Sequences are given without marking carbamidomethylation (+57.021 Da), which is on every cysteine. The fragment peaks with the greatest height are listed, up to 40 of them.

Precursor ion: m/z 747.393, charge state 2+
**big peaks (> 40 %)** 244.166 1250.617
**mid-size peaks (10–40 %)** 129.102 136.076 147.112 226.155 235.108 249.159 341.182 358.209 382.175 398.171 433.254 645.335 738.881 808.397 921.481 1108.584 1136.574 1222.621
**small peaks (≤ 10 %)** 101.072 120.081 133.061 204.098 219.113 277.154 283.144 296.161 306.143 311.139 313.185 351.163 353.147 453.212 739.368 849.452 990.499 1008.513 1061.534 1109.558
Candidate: YLRPDYLSQNPK - very strong
Mods: none; Calculated monoisotopic mass: 1492.7674 Da; Share of listed intensity explained: 74%; Source protein: Uncharacterized protein (CHLRE_08g358561v5, A0A2K3DGA2); Residues: 75-86; Precursor neutral mass: 1492.771 Da; Order not fixed by the main ion series: Y1-L2, P4-D5
Interpreted peaks: 147.112 (y1 +K), 244.166 (y2 +P), 358.209 (y3 +N), 849.452 (y7), 1061.534 (y9 +PD), 277.154 (b2 +YL), 433.254 (b3 +R), 645.335 (b5 +PD), 808.397 (b6 +Y), 921.481 (b7 +L), 1008.513 (b8 +S), 1136.574 (b9 +Q), 1250.617 (b10 +N), 129.102 (y1-18), 226.155 (y2-18), 341.182 (y3-17), 990.499 (b8-18), 249.159 (a2), 1108.584 (a9), 1222.621 (a10), 738.881 (precursor-17^2+), 101.072 (immonium Q), 136.076 (immonium Y)

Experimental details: The sample derives from Chlamydomonas reinhardtii. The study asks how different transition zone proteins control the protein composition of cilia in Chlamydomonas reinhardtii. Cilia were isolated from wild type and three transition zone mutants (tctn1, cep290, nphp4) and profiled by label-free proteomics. The sample: strain: 21gr (CC-1690, mt+); genotype: wild type; material: cilia. Proteolysis: trypsin. Acquired on Q Exactive HF with HCD.